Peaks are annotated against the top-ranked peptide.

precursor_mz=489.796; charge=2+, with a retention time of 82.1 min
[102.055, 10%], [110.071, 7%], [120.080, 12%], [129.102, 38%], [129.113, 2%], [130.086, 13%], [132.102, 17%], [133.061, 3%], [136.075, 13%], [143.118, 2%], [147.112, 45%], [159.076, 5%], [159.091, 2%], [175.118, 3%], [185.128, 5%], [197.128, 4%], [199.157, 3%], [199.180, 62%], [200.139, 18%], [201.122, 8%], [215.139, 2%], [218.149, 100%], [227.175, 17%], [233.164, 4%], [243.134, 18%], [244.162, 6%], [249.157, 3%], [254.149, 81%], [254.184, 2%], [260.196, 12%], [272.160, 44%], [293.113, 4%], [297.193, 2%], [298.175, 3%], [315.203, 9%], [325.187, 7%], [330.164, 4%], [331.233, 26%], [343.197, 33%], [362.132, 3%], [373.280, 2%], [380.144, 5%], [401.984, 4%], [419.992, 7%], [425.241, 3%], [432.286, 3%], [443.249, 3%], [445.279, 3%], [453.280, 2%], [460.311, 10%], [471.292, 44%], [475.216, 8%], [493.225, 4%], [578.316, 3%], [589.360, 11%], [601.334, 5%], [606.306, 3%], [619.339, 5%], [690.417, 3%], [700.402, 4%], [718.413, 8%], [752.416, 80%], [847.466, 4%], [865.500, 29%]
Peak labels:
mz,ion
147.112,y1
260.196,y2
373.280,y3
460.311,y4
752.416,y6
865.500,y7
227.175,b2
606.306,b5
129.102,y1-H2O
130.086,y1-NH3
199.180,a2
578.316,a5
330.164,internal ESL
362.132,internal YES-H2O
380.144,internal YES
443.249,internal ESLL
493.225,internal LYES
102.055,immonium E
136.075,immonium Y
Matches:
1) ILYESLLK [confident]
Monoisotopic mass: 977.5797 Da
Matched intensity: 39%
Cleavages seen: 6 of 7
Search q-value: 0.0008
Neutral mass: 977.577 Da

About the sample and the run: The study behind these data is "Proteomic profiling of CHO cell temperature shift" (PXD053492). The material is from Cricetulus griseus. Cells were lysed in RIPA buffer with sonication, then digested with trypsin by semi-automated SP3. Peptides were separated by nano C18 reversed-phase LC with a 150 min gradient and analysed by Orbitrap DDA (top 20 HCD) in positive mode. Peptides were produced with trypsin as the protease. How were the spectra acquired? On Orbitrap Eclipse, using HCD.